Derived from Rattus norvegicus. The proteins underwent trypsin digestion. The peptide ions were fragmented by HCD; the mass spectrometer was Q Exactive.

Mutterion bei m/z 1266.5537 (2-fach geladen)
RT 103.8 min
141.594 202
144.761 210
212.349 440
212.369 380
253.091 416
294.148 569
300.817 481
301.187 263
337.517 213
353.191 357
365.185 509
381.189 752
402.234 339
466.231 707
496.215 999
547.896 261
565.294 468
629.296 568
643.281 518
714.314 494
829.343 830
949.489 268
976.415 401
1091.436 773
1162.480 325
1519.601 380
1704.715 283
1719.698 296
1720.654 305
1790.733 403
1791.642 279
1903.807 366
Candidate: GSVHDFADFDANQDAEALYTAM(ox)K (almost certain)
Formula: C109H158N28O40S
Theoretical neutral mass: 2531.0911 Da
Cleavages seen: 15 of 22
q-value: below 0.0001
Observed mass: 2531.093 Da
Explained peaks:
253.091: internal HD
294.148: y2
301.187: y3-CH4SO
353.191: a4
365.185: y3
381.189: b4
402.234: y4-CH4SO
466.231: y4
496.215: b5
565.294: y5-CH4SO
629.296: y5
643.281: b6
714.314: b7
829.343: b8
976.415: b9
1091.436: b10
1162.480: b11
1519.601: b14
1719.698: b16
1790.733: b17
1903.807: b18